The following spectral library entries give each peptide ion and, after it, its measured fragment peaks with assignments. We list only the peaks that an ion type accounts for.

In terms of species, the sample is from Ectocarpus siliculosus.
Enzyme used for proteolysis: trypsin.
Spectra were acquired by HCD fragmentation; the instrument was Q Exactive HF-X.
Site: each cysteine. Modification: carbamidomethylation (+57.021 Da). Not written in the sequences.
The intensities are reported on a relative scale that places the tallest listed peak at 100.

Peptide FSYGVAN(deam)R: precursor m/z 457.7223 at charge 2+
72.081	35	immonium V
120.081	100	immonium F
136.076	50	immonium Y
175.119	39	y1
207.113	36	a2
235.108	12	b2
361.185	9	y3
517.272	28	y5
680.336	24	y6
767.369	11	y7
Reliability: 98%